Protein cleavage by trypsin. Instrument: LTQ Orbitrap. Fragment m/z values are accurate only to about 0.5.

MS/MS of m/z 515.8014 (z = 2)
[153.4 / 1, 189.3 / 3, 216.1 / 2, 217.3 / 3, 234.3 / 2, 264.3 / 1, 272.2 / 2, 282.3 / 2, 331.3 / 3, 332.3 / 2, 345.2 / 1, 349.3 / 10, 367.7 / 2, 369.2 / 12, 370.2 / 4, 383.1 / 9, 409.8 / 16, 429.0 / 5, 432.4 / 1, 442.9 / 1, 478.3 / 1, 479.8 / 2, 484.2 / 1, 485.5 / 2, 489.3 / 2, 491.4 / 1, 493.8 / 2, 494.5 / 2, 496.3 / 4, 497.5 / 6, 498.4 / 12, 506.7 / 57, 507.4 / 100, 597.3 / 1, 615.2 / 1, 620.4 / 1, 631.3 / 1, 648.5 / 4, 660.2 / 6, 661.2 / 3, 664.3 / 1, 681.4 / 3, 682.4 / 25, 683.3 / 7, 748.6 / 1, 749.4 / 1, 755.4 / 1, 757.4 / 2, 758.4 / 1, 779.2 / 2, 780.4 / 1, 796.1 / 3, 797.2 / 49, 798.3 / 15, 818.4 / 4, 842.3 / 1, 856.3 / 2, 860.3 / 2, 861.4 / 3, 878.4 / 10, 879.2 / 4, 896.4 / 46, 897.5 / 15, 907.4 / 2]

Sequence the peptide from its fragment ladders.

With m/z 515.8014 and charge 2+, the precursor has a neutral mass of 1029.588 Da.

y ladder, starting at 19.018 for water plus a proton, read from the C-terminus:
y ion 383.1: +364.1 = an unresolved gap
y ion 496.3: +113.2 = L/I
y ion 682.4: +186.1 = W
y ion 797.2: +114.8 = D
y ion 896.4: +99.2 = V
What remains between the final y ion and the whole peptide (MH+)? 134.2 = an unresolved gap

b ions, from the N-terminus, starting at a proton (1.007):
b ion 349.3: +348.3 = an unresolved gap
b ion 648.5: +299.2 = a gap consistent with L/I + W
b ion 878.4: +229.9 = a gap consistent with D + D, or E + T, or M + V
The gap from the last b ion to the whole peptide (MH+, less water) is 134.2, which corresponds to an unresolved gap

Putting the steps together: <gap 134.2>VDWL<gap 229.9><gap 134.2>. This is not a full sequence. L stands for leucine or isoleucine, which have the same mass.

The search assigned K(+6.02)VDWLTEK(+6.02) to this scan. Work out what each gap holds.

134.2 = K(+6.02) (calculated 134.115)
229.9 = TE (calculated 230.090)
134.2 = K(+6.02) (calculated 134.115)
Calculated mass 1029.590 Da; observed 1029.588 Da.

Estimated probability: 0.99
Peak labels: 217.3 (b2-NH3); 331.3 (b3-H2O); 349.3 (b3); 383.1 (y3); 496.3 (y4); 506.7 (p-H2O++); 648.5 (b5); 682.4 (y5); 683.3 (y5 iso1); 797.2 (y6); 798.3 (y6 iso1); 861.4 (b7-NH3); 878.4 (b7); 896.4 (y7); 897.5 (y7 iso1)